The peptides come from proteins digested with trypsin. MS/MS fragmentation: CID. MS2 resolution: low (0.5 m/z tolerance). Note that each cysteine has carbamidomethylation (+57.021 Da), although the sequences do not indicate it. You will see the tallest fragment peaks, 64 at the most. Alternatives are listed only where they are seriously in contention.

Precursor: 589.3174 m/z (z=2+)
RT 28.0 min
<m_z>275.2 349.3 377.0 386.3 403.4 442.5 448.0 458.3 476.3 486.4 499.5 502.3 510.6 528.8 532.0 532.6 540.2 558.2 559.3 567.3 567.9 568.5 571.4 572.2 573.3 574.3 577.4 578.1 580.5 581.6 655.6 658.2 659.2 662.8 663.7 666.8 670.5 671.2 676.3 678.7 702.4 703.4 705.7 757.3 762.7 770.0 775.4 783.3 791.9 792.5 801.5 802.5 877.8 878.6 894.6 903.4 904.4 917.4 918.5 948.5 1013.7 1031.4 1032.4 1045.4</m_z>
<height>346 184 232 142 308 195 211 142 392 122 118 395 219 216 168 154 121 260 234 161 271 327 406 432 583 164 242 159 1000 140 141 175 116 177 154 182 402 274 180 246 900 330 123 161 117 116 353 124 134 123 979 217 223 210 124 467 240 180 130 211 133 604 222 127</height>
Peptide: ASAFVEAVQGAK
Chance of being right: 99%
Mods: none | Backbone bonds with an ion: 8 of 11
Marked peaks: {"y3+": 275.2, "a4+": 349.3, "b4+": 377.0, "y4+": 403.4, "b5-H2O+": 458.3, "b5+": 476.3, "y5+": 502.3, "y6+": 573.3, "y6+ iso1": 574.3, "precursor-H2O++": 580.5, "b7+": 676.3, "y7+": 702.4, "y7+ iso1": 703.4, "b8+": 775.4, "y8+": 801.5, "y8+ iso1": 802.5, "b9+": 903.4, "b9+ iso1": 904.4, "y9+": 948.5, "b11+": 1031.4, "b11+ iso1": 1032.4}